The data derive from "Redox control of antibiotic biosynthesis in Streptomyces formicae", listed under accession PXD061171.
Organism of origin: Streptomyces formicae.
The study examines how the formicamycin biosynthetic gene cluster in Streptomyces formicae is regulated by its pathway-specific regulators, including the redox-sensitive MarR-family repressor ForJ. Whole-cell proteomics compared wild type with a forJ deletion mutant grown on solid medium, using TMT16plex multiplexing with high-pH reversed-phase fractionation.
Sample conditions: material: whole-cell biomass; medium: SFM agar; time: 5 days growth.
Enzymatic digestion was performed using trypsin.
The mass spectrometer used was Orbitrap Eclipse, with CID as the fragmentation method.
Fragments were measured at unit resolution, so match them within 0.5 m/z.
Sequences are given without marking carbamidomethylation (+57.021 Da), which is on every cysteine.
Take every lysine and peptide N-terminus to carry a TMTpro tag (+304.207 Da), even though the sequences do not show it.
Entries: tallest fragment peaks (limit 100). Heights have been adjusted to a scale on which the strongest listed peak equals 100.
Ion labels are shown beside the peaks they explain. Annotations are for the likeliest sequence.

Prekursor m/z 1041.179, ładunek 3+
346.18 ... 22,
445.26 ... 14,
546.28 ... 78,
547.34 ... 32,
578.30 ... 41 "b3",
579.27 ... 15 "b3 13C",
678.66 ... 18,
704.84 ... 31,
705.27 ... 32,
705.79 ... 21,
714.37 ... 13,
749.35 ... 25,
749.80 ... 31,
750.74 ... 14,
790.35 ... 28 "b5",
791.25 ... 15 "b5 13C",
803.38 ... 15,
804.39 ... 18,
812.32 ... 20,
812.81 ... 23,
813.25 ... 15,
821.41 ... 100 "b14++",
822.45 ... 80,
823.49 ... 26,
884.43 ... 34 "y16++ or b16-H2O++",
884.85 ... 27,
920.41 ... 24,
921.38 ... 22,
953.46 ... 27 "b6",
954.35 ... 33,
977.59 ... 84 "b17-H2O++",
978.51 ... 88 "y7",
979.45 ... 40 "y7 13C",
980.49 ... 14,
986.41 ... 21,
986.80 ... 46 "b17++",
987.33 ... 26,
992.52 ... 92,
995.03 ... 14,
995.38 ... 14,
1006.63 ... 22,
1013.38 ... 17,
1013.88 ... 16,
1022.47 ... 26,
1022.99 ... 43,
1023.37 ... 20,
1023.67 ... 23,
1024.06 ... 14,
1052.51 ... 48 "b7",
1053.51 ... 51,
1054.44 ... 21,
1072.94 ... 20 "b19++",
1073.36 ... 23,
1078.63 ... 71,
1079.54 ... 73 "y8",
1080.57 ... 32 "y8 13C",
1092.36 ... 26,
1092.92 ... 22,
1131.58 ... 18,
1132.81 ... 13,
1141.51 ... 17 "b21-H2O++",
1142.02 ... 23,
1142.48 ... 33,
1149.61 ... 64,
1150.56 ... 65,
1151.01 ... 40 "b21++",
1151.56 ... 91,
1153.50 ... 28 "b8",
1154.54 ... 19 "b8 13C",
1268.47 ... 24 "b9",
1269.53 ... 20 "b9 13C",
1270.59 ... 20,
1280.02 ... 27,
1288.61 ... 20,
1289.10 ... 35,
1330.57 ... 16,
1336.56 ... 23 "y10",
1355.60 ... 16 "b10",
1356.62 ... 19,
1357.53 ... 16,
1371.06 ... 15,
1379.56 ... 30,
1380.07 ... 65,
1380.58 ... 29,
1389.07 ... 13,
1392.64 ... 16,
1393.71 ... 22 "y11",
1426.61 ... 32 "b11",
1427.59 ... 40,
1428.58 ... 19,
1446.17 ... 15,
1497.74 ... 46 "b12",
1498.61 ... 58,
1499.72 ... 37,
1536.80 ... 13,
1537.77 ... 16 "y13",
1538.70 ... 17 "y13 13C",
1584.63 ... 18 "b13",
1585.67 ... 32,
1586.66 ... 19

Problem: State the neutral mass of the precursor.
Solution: A neutral mass of 3120.515 Da follows from (m/z − 1.00728) × 3.

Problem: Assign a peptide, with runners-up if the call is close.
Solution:
* DGTPDYVTDSAASGSGWATGVKTVNG [very likely]

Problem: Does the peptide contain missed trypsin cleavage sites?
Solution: 1, on the C-terminal side of K22.

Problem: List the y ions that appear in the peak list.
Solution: y7, y8, y10, y11 and y13.